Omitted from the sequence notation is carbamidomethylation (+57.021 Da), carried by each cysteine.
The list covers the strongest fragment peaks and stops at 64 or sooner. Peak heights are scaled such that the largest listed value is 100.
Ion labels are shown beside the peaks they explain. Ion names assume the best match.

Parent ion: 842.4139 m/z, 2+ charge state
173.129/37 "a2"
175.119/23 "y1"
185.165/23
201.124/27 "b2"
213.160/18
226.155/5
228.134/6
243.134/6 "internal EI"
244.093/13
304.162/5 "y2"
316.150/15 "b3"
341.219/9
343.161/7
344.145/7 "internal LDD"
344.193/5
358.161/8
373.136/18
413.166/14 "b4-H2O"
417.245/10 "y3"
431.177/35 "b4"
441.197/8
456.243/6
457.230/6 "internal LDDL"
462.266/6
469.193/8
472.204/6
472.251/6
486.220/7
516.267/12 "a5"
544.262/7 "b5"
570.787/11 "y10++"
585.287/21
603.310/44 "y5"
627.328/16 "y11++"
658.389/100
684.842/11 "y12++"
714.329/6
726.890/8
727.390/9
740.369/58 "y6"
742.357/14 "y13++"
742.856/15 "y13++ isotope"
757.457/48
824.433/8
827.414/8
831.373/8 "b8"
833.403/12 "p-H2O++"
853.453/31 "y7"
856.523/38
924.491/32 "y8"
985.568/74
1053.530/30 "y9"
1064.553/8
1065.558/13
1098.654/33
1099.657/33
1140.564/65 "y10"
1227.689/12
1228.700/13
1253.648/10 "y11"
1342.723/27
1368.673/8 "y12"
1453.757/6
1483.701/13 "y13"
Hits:
- SLDDLSEALHGEIER	high, 99%
Monoisotopic mass: 1682.8111 Da
Precursor mass error: +1.2 ppm
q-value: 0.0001
From protein: Protease (pqqE, P74305)
Residues: 421-435
Organism: Synechocystis sp.
Observed mass: 1682.813 Da
Residues whose order the peaks leave open: S1-L2, G11-E12

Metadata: The biological material was derived from Synechocystis sp. PCC 6803 substr. GT-I. The sample: strain: PCC 6803 substrain GT-I; material: cells; medium: BG-11; setting: turbidostat photobioreactor, artificial day-night light regime, 7% CO2. Proteins were digested with trypsin. Instrument: Q Exactive HF, HCD.